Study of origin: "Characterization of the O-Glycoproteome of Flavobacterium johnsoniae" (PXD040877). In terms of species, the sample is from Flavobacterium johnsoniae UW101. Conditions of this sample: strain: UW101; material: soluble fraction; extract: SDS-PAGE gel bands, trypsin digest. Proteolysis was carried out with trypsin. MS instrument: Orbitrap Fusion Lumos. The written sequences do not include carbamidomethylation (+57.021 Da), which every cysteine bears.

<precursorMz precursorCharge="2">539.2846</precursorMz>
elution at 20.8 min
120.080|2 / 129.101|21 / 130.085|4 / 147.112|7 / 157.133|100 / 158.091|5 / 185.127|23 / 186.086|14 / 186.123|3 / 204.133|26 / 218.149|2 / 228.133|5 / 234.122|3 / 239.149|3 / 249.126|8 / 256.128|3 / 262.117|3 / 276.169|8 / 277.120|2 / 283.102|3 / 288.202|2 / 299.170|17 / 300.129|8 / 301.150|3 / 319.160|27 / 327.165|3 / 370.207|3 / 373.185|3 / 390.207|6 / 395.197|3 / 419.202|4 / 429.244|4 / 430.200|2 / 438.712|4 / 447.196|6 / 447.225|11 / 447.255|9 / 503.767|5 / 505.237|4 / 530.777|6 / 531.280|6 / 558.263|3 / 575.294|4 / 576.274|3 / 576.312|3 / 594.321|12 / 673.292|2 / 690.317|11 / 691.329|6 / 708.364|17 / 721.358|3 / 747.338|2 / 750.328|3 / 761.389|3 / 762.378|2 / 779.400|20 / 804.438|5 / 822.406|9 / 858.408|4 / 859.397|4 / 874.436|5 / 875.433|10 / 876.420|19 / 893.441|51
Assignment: AINANFKDGK (0.99)
Calculated mass: 1076.5615 Da
Mass error: -6.3 ppm
Backbone bonds with an ion: 9 of 9
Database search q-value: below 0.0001
Organism: Flavobacterium johnsoniae
Order not fixed by the main ion series: none
Fragment ions: y1 +K (147.112) | y2 +G (204.133) | y3 +D (319.160) | y4 +K (447.255) | y5 +F (594.321) | y6 +N (708.364) | y7 +A (779.400) | y7^2+ (390.207) | y8 +N (893.441) | y8^2+ (447.225) | y9^2+ +I (503.767) | b2 +AI (185.127) | b3 +N (299.170) | b4 +A (370.207) | b8 (874.436) | y1-H2O (129.101) | y1-NH3 (130.085) | y2-H2O (186.123) | y3-H2O (301.150) | y4-H2O (429.244) | y5-H2O (576.312) | y7-H2O (761.389) | y7-NH3 (762.378) | y8-H2O (875.433) | y8-NH3 (876.420) | y8-NH3^2+ (438.712) | a2 (157.133) | prec-NH3^2+ (530.777) | NA-CO internal (158.091) | NA internal (186.086) | IN internal (228.133) | NF-CO internal (234.122) | NF internal (262.117) | FK internal (276.169) | NAN internal (300.129) | NANF internal (447.196) | NFKD internal (505.237) | F immonium (120.080) | prec-NH3^2+ M+1 (531.280)